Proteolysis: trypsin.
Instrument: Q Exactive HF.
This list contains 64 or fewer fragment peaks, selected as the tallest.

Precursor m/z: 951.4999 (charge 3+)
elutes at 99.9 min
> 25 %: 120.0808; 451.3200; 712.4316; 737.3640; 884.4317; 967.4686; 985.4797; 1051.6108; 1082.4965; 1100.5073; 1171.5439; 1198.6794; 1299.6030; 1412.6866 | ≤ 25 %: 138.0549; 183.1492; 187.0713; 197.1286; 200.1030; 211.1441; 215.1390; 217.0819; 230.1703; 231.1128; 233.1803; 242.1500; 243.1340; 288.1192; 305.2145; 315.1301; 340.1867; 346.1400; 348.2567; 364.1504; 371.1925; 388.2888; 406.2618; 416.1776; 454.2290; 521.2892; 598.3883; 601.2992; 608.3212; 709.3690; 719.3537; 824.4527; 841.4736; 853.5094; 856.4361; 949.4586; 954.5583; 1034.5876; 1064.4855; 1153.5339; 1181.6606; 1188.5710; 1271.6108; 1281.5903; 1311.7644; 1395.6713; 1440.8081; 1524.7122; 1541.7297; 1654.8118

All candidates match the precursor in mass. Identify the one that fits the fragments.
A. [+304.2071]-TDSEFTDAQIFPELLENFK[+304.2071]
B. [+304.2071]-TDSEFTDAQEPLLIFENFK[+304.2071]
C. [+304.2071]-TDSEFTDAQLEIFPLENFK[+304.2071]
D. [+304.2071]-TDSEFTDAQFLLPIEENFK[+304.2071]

The answer is C. Series b and y, matched ions: 16 for A, 13 for B, 21 for C and 13 for D.

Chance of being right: 99%
Fragment ions:
| m/z | ion |
|---|---|
| 1051.6108 | y6+ |
| 737.3640 | b4+ |
| 1171.5439 | b8+ |
| 884.4317 | b5+ |
| 1100.5073 | b7+ |
| 985.4797 | b6+ |
| 1299.6030 | b9+ |
| 1198.6794 | y7+ |
| 120.0808 | immonium F |
| 451.3200 | y1+ |
| 712.4316 | y3+ |
| 1412.6866 | b10+ |
| 967.4686 | b6-H2O+ |
| 1082.4965 | b7-H2O+ |
| 841.4736 | y4+ |
| 598.3883 | y2+ |
| 1541.7297 | b11+ |
| 183.1492 | internal-PL-CO |
| 954.5583 | y5+ |
| 243.1340 | internal-LE |
| 1281.5903 | b9-H2O+ |
| 521.2892 | b2+ |
| 1153.5339 | b8-H2O+ |
| 1034.5876 | y6-NH3+ |
| 211.1441 | internal-PL |
| 340.1867 | internal-PLE |
| 608.3212 | b3+ |
| 1311.7644 | y8+ |
| 217.0819 | internal-SE |
| 305.2145 | cleaved tag |
| 719.3537 | b4-H2O+ |
| 200.1030 | internal-AQ |
| 364.1504 | internal-SEF |
| 315.1301 | internal-DAQ |
| 371.1925 | internal-QLE |
| 288.1192 | internal-TDA |
| 416.1776 | internal-TDAQ |
| 346.1400 | internal-SEF-H2O |
| 187.0713 | internal-DA |
| 1440.8081 | y9+ |
| 856.4361 | a5+ |
| 824.4527 | y4-NH3+ |
| 215.1390 | internal-LE-CO |
| 1395.6713 | b10-NH3+ |
| 1271.6108 | a9+ |
| 1524.7122 | b11-NH3+ |
| 242.1500 | internal-QL |
| 1181.6606 | y7-NH3+ |
| 601.2992 | internal-PLENF |
| 1654.8118 | b12+ |
| 709.3690 | a4+ |
| 454.2290 | internal-PLEN |
| 406.2618 | b1+ |